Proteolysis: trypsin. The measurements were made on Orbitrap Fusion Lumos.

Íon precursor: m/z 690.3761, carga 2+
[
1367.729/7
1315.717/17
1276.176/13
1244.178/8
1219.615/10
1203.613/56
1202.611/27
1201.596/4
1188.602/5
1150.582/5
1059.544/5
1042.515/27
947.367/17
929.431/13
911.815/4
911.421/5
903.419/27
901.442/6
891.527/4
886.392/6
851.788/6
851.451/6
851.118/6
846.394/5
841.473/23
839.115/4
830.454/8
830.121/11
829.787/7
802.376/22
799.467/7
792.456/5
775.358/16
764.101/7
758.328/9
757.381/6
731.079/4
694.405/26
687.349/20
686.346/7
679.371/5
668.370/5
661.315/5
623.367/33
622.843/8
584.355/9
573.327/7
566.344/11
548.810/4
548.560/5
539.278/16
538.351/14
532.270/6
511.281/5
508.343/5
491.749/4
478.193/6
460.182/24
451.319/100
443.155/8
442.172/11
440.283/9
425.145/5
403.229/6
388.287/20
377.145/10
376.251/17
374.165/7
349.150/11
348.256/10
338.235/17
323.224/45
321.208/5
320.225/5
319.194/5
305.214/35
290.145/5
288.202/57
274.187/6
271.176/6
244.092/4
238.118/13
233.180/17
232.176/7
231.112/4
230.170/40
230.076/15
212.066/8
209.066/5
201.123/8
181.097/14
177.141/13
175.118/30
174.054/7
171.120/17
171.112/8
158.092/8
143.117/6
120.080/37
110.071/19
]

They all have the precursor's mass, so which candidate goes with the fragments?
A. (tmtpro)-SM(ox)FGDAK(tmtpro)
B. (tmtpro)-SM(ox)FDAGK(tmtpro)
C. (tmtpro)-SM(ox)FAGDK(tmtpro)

Answer: C

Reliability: confident
Fragment annotation: 120.080 immonium F; 244.092 internal AGD; 305.214 whole tag; 451.319 y1; 511.281 a2; 539.278 b2; 566.344 y2; 623.367 y3; 686.346 b3; 694.405 y4; 757.381 b4; 841.473 y5; 901.442 a6; 911.421 b6-H2O; 929.431 b6